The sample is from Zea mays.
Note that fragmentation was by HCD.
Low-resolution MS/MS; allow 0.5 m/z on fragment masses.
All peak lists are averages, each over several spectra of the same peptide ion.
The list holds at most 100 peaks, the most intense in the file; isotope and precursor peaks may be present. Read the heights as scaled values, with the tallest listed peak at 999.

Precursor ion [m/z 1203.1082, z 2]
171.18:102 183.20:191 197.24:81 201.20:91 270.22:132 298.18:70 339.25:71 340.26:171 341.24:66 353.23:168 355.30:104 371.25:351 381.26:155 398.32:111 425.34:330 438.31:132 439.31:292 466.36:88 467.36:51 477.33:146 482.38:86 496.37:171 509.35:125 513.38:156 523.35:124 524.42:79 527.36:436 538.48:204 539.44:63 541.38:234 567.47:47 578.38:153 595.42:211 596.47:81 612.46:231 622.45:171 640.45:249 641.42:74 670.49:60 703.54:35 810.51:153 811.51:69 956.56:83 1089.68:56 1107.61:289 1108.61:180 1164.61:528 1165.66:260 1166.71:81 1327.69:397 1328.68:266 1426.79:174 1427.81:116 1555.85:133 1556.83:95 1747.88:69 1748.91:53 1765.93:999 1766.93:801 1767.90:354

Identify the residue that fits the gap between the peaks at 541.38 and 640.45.
The gap amounts to 99.07; the matching residue is valine (V) at residue mass 99.07.

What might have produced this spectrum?
LGAELGVPIEVYGPEATMTGIC[Carbamidomethyl]K
Confidence in the match: 0.99
Other contenders: nothing close

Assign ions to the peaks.
b2 at 171.18; b4-H2O at 353.23; b4 at 371.25; b5-H2O at 466.36; y4 at 477.33; a6 at 513.38; b6-H2O at 523.35; b6 at 541.38; y5 at 578.38; a7 at 612.46; b7-H2O at 622.45; b7 at 640.45; b7+i at 641.42; y7 at 810.51; y7+i at 811.51; y10-H2O at 1089.68; y10 at 1107.61; y10+i at 1108.61; y11 at 1164.61; y11+i at 1165.66; y12 at 1327.69; y12+i at 1328.68; y13 at 1426.79; y13+i at 1427.81; y14 at 1555.85; y14+i at 1556.83; y16-H2O at 1747.88; y16 at 1765.93; y16+i at 1766.93

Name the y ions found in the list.
y4, y5, y7, y10, y11, y12, y13, y14 and y16.

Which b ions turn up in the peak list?
b2, b4, b6 and b7.

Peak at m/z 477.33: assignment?
For m/z 477.33, the assignment is y4: the last 4 residues (GICK), charge 1+.

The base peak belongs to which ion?
m/z: 1765.93 | Ion: y16 | Description: the last 16 residues (PIEVYGPEATMTGICK), charge 1+